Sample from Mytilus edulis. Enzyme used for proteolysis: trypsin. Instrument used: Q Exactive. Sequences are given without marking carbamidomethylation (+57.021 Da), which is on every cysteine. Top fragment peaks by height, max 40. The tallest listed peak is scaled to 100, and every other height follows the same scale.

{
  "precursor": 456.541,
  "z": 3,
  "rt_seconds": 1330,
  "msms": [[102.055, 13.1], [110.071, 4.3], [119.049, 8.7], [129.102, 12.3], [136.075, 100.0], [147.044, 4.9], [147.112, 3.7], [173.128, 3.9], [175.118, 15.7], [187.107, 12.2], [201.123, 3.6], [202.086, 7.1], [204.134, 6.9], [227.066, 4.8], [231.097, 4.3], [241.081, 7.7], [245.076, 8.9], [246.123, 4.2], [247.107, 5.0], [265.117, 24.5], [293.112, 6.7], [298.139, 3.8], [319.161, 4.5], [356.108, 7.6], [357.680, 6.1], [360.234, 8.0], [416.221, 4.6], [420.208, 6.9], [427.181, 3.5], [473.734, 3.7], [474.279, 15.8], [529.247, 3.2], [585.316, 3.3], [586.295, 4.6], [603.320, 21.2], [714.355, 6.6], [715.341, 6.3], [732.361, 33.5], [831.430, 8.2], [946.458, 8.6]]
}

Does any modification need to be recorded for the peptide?
No modification to report.

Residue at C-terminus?
Residue: arginine (R).

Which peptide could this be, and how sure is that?
YEEDVEENGKR [0.99]

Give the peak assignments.
imm E (102.055), imm Y (136.075), y1 (175.118), int ED-H2O (227.066), int ED (245.076), a2 (265.117), b2 (293.112), y6-H2O++ (357.680), y3 (360.234), y7++ (416.221), y8++ (473.734), y4 (474.279), y9-H2O++ (529.247), y5-NH3 (586.295), y5 (603.320), y6-H2O (714.355), y6-NH3 (715.341), y6 (732.361), y7 (831.430), y8 (946.458)